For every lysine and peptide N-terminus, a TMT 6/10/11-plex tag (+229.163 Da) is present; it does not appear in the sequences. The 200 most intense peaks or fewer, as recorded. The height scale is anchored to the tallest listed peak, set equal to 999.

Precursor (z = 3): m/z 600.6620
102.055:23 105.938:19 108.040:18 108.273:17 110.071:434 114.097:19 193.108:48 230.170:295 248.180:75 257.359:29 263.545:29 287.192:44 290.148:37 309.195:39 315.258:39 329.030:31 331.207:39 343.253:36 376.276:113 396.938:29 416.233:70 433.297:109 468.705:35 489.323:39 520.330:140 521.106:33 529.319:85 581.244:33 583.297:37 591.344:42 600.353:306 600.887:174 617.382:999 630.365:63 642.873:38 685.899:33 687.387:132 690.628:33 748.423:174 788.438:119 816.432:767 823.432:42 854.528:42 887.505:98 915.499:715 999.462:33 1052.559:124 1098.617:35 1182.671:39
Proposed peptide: GEITGEVHMPSGK, very high
Error: -0.6 ppm
Backbone bonds with an ion: 12 of 12
Organism: Canis lupus
Measured neutral mass: 1798.964 Da
Assignments:
  102.055 imm E
  110.071 imm H
  230.170 whole tag
  287.192 b1
  309.195 y4++
  376.276 y1
  416.233 b2
  433.297 y2
  520.330 y3
  529.319 b3
  583.297 b9-H2O++
  617.382 y4
  630.365 b4
  687.387 b5
  748.423 y5
  788.438 a6
  816.432 b6
  887.505 a7
  915.499 b7
  1052.559 b8

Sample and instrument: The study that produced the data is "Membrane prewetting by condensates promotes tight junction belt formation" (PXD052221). The biological source of the sample is Canis lupus familiaris. Conditions of this sample: strain: MDCK-II. The peptides result from digestion with trypsin. These spectra were measured on Orbitrap Fusion Lumos.